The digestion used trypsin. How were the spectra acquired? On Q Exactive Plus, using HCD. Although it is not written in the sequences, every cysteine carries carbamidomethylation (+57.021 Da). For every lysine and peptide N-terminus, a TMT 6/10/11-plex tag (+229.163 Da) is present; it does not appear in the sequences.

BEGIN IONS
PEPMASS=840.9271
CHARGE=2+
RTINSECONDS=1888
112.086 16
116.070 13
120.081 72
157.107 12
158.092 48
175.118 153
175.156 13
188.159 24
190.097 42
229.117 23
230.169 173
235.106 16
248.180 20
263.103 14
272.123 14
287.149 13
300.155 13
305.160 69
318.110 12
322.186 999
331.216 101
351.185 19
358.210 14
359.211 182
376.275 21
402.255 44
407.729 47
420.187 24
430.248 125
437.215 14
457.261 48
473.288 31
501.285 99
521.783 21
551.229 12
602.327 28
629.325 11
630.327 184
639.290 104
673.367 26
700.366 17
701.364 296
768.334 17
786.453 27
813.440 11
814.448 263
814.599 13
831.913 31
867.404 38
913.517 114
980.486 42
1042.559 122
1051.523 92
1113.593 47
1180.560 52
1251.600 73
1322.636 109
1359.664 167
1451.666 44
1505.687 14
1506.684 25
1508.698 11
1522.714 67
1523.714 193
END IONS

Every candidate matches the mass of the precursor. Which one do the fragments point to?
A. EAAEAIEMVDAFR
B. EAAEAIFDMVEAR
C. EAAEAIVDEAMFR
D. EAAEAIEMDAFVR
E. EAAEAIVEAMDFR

The answer is E. Series b and y, matched ions: 15 for A, 13 for B, 17 for C, 13 for D and 21 for E.

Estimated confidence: very strong, 99%
Peak labels: 322.186 [y2] | 701.364 [b5] | 814.448 [b6] | 630.327 [b4] | 359.211 [b1] | 230.169 [intact tag] | 1359.664 [b11] | 175.118 [y1] | 430.248 [b2] | 1042.559 [b8] | 913.517 [b7] | 1322.636 [y12] | 639.290 [y5] | 331.216 [a1] | 501.285 [b3] | 1051.523 [y9] | 1251.600 [y11] | 120.081 [imm F] | 305.160 [y2-NH3] | 1180.560 [y10] | 158.092 [y1-NH3] | 1113.593 [b9] | 402.255 [a2] | 980.486 [y8] | 867.404 [y7] | 473.288 [a3] | 831.913 [p-H2O++] | 786.453 [a6] | 673.367 [a5] | 420.187 [y3-NH3] | 229.117 [int(VE)] | 768.334 [y6] | 235.106 [int(DF-CO)] | 112.086 [imm R-NH3] | 263.103 [int(DF)] | 437.215 [y3] | 272.123 [int(AAE)] | 300.155 [int(VEA)] | 157.107 [y1-H2O] | 318.110 [int(AMD)] | 551.229 [y4-NH3]